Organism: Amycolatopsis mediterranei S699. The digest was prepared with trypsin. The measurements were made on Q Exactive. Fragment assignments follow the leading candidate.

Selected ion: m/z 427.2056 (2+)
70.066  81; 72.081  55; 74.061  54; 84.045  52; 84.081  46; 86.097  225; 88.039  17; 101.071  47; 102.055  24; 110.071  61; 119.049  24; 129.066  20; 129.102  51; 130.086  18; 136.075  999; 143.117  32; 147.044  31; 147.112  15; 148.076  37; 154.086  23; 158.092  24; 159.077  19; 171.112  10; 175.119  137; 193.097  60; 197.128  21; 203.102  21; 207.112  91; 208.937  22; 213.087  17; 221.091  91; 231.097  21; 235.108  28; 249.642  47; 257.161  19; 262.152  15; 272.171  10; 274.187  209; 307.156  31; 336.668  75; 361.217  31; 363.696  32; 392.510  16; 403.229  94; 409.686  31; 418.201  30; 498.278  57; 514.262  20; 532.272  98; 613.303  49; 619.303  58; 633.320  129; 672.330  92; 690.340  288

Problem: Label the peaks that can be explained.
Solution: 175.119 [y1]; 274.187 [y2]; 403.229 [y3]; 532.272 [y4]; 633.320 [y5]; 690.340 [y6]; 221.091 [b2]; 158.092 [y1-NH3]; 257.161 [y2-NH3]; 514.262 [y4-H2O]; 672.330 [y6-H2O]; 336.668 [y6-H2O²⁺]; 193.097 [a2]; 418.201 [precursor-H2O²⁺]; 159.077 [int(GT)]; 203.102 [int(TE-CO)]; 213.087 [int(TE-H2O)]; 231.097 [int(TE)]; 72.081 [immonium V]; 74.061 [immonium T]; 84.045 [immonium E-H2O]; 102.055 [immonium E]; 136.075 [immonium Y]

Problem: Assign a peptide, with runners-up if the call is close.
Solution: YGTEEVR (0.99)

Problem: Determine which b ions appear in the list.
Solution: b2.